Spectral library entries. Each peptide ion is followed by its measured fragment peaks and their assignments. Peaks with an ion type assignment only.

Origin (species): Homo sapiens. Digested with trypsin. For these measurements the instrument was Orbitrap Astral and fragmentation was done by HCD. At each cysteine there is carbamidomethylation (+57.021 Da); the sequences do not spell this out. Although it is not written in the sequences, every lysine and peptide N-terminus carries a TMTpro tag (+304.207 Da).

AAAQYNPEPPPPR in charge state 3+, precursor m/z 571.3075
136.075;517 [imm(Y)]
175.119;112 [y_1]
195.113;42 [PP internal]
199.107;117 [PE-CO internal]
200.103;38 [AQ internal]
212.103;44 [NP internal]
227.102;143 [PE internal]
233.641;86 [y_4++]
255.144;25 [y_2-NH3]
278.115;46 [YN internal]
282.168;182 [y_5++]
305.215;35 [tag ion]
351.214;42 [y_3-H2O]
352.198;107 [y_3-NH3]
369.223;165 [y_3]
376.251;163 [b_1]
395.214;42 [y_7++]
447.289;378 [b_2]
448.263;30 [y_4-H2O]
449.250;83 [y_4-NH3]
466.276;207 [y_4]
490.332;42 [a_3]
518.325;380 [b_3]
546.303;64 [y_5-NH3]
563.329;999 [y_5]
618.389;82 [a_4]
646.385;538 [b_4]
674.362;81 [y_6-H2O]
692.370;52 [y_6]
781.456;35 [a_5]
789.424;330 [y_7]
809.447;84 [b_5]
923.489;205 [b_6]
1149.580;26 [b_8]
Certainty: 0.99